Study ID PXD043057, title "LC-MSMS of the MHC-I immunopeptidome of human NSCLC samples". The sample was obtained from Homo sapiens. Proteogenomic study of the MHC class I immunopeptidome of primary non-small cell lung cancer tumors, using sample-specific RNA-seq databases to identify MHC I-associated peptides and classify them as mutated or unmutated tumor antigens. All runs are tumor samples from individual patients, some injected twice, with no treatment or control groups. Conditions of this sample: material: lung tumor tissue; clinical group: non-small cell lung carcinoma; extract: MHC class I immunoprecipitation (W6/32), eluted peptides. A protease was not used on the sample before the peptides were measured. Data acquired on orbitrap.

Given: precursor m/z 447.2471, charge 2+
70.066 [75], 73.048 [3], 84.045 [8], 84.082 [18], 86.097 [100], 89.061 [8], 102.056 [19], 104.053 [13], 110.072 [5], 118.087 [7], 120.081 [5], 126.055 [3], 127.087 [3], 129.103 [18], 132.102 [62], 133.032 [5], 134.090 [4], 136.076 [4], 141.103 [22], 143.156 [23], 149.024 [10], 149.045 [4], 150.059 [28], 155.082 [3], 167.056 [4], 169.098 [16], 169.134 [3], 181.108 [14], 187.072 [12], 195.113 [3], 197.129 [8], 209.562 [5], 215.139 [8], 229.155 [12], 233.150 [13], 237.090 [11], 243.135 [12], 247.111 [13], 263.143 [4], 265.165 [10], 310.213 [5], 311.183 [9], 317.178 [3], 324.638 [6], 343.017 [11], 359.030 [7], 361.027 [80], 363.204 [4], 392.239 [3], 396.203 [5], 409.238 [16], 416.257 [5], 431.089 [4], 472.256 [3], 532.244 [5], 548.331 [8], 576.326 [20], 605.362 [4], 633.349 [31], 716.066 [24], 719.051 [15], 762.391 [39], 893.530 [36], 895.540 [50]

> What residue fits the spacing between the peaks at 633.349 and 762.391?
They sit 129.042 apart, and that matches glutamate (E) (residue mass 129.043).

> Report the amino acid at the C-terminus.
Leucine or isoleucine (L/I)

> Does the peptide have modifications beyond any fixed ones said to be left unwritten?
No modifications to list.

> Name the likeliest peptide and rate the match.
GPRPPAGEL
Reliability: confident
Other contenders: none

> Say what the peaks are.
immonium P (70.07), immonium E-18 (84.05), immonium L/I (86.10), immonium E (102.06), a2 (127.09), y1 (132.10), b2 (155.08), y2-18 (243.14), b3 (311.18), b7^2 (317.18), a6 (548.33), b6 (576.33), b7 (633.35), b8 (762.39)

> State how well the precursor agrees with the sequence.
Referenced to the computed m/z of 447.2456, the error is +3.3 ppm.

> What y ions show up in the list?
y1.

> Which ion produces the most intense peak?
The annotation at m/z 86.097 is immonium L/I, which stands for the immonium ion of leucine or isoleucine.

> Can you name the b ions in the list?
b2, b3, b6, b7 and b8.